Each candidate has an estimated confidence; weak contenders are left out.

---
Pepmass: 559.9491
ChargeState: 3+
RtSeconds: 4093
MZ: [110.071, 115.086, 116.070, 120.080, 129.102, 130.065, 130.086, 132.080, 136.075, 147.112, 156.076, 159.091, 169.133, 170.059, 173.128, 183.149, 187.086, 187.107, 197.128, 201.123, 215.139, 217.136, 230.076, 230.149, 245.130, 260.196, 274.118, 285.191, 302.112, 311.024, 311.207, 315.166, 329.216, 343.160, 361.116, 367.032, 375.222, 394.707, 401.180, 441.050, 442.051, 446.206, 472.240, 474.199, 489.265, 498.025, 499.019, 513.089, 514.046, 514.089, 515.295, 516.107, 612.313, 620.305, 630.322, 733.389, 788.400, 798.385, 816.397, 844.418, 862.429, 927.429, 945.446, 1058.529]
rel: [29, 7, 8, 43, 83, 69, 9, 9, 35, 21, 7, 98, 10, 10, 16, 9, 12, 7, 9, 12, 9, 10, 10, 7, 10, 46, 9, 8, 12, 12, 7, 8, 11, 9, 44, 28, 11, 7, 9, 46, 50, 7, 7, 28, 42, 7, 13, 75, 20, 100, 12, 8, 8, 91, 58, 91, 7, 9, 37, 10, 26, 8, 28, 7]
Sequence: KTVWDWELMNDIK
Conf.: confident
PTMs: none; Monoisotopic mass: 1676.8232 Da; Precursor error: +1.3 ppm; Source protein: Endoplasmin (HSP90B1, P14625); Location: 328-340; Species: Homo sapiens; Residues the ladder does not order: K1-T2
Fragment annotation: y1-H2O 129.102; y1-NH3 130.086; y1 147.112; Imm-W 159.091; int TV-CO 173.128; int TV 201.123; int LM-CO 217.136; int ND 230.076; b2 230.149; int LM 245.130; y2 260.196; int WD-CO 274.118; int WD 302.112; b3-H2O 311.207; b3 329.216; int NDI 343.160; int MND 361.116; y3 375.222; int VWD 401.180; y4-NH3 472.240; int LMND 474.199; y4 489.265; b4 515.295; b5-H2O 612.313; y5 620.305; b5 630.322; y6 733.389; a6 788.400; b6-H2O 798.385; b6 816.397; y7-H2O 844.418; y7 862.429; b7-H2O 927.429; b7 945.446; b8 1058.529

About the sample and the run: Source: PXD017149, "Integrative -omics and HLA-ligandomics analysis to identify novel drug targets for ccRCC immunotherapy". The sample analysed here came from Homo sapiens. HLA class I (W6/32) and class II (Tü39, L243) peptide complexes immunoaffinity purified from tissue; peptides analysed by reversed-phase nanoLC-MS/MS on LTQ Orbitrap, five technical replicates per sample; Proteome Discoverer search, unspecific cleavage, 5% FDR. Conditions of this sample: material: tumor tissue; clinical group: clear cell renal cell carcinoma; extract: HLA class II peptides (Tü39 and L243 immunoprecipitation). The peptides were measured without protease digestion. Run on LTQ Orbitrap, fragmented with HCD.